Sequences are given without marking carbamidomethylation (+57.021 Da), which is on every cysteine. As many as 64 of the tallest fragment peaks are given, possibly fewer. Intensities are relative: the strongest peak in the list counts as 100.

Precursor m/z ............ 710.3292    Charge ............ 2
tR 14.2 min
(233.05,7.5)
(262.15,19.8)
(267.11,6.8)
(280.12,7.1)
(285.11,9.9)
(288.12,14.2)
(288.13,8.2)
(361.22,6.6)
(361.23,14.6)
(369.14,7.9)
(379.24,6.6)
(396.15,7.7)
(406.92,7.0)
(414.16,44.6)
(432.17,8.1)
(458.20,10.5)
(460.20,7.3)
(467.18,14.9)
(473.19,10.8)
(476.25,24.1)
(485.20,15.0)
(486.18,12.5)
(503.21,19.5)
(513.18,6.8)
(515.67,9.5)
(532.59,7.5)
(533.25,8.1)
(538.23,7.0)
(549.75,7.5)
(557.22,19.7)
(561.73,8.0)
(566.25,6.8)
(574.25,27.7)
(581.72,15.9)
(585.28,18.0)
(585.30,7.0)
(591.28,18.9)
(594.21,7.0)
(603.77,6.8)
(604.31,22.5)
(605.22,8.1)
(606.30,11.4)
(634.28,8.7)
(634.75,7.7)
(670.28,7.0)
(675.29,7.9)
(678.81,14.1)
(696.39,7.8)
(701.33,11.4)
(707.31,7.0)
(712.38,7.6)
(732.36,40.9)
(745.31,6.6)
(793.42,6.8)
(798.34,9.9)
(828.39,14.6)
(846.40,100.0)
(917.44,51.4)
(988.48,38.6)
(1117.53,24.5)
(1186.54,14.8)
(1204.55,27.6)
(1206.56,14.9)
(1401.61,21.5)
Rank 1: NTSEAANGAQDVSR (firm)
Theoretical neutral mass: 1418.6386 Da | Precursor error: +3.7 ppm | Bonds covered: 11 of 13 | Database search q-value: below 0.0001 | Source protein: Methyl-accepting chemotaxis protein (CCNA_00629, A0A0H3C572) | Protein positions: 568-581 | Organism: Caulobacter vibrioides
Ion assignments: 262.15 is y2+ | 288.12 is internal SEA | 361.22 is y3+ | 414.16 is b4-H2O+ | 432.17 is b4+ | 476.25 is y4+ | 485.20 is b5-H2O+ | 486.18 is b5-NH3+ | 503.21 is b5+ | 557.22 is b6-NH3+ | 574.25 is b6+ | 604.31 is y5+ | 670.28 is b7-H2O+ | 701.33 is precursor-H2O++ | 732.36 is y7+ | 745.31 is b8+ | 798.34 is b9-H2O+ | 828.39 is y8-H2O+ | 846.40 is y8+ | 917.44 is y9+ | 988.48 is y10+ | 1117.53 is y11+ | 1186.54 is y12-H2O+ | 1204.55 is y12+

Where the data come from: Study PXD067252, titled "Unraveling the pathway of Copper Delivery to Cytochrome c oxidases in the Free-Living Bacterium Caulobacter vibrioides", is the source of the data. The sample analysed here came from Caulobacter vibrioides NA1000. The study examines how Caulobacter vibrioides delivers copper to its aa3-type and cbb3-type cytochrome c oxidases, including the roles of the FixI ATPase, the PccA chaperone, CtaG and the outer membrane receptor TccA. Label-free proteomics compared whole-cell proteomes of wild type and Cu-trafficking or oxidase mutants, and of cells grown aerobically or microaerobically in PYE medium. The sample: strain: NA1000; material: whole cells. Cleaved with trypsin. Measured on timsTOF Pro.